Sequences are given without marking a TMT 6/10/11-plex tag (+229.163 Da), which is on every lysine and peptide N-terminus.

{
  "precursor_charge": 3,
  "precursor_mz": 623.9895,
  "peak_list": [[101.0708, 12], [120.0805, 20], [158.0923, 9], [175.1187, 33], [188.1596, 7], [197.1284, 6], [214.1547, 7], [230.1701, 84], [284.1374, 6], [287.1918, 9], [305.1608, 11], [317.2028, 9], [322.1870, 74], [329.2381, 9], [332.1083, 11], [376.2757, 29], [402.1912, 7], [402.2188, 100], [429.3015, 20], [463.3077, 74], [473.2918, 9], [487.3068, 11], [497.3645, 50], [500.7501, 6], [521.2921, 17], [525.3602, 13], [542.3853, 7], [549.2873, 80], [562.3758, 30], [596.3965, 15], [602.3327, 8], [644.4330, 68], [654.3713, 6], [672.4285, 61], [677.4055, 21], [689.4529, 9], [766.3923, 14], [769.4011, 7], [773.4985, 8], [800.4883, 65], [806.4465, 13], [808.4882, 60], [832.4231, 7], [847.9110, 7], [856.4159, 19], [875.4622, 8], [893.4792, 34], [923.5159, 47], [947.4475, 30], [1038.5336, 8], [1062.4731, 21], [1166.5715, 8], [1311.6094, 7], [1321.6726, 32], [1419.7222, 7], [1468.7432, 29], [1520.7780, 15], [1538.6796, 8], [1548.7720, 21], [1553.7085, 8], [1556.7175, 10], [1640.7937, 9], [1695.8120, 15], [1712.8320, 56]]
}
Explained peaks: Imm-F = 120.0805 | y1-NH3+ = 158.0923 | y1+ = 175.1187 | whole tag = 230.1701 | int(PW) = 284.1374 | b1+ = 287.1918 | y2-NH3+ = 305.1608 | y2+ = 322.1870 | b2+ = 402.2188 | int(DK) = 473.2918 | int(KE) = 487.3068 | a3+ = 521.2921 | b3+ = 549.2873 | int(DKE) = 602.3327 | y4+ = 808.4882 | b5+ = 832.4231 | y5+ = 923.5159 | b6+ = 947.4475 | y6+ = 1038.5336 | b7+ = 1062.4731 | y8+ = 1321.6726 | b8+ = 1419.7222 | y9+ = 1468.7432 | a9+ = 1520.7780 | b9+ = 1548.7720
Peptide call: GDFPWDDKEFR [99%]
Modified residues: only the fixed ones | Elemental formula: C81[13C]8H126N18[15N]2O24 | Calculated mass: 1868.9463 Da | Precursor mass error: +0.2 ppm | Bonds covered: 9 of 10 | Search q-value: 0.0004 | Measured neutral mass: 1868.947 Da

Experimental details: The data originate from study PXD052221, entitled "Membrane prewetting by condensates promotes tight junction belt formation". The specimen is from Canis lupus familiaris. Conditions of this sample: strain: MDCK-II. Protease for the digest: trypsin. The mass spectrometer used for acquisition was Orbitrap Fusion Lumos.